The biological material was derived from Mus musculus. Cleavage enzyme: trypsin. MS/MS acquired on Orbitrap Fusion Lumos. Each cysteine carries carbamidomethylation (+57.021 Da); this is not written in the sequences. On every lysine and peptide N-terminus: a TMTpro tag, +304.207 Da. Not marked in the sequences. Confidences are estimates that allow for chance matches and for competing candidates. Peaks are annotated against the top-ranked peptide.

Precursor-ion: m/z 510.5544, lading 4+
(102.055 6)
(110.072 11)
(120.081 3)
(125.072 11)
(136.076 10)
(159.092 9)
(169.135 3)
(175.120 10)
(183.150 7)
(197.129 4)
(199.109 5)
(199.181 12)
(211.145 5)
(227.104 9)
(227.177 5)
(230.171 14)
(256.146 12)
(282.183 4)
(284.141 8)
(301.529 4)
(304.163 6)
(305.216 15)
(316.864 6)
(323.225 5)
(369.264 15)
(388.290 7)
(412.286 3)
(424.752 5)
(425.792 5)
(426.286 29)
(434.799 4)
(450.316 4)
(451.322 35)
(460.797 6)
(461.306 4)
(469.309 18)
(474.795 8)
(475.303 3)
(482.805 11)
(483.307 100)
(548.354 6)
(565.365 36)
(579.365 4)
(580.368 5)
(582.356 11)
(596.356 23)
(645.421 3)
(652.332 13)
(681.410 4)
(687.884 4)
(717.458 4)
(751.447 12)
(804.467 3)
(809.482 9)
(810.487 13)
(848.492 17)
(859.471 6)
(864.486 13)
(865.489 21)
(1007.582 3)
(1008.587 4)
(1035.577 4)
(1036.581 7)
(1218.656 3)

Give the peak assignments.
{"y1": 451.322, "y2": 565.365, "y3": 751.447, "y4": 848.492, "y4++": 424.752, "b1++": 369.264, "b2++": 426.286, "b3++": 483.307, "b5++": 596.356, "b3-NH3++": 474.795, "internal PE-CO": 199.109, "internal PE": 227.104, "internal PW-CO": 256.146, "internal PW": 284.141, "Imm-E": 102.055, "Imm-W": 159.092, "whole tag": 305.216}

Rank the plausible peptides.
KNNPEPWNK
How sure: 99%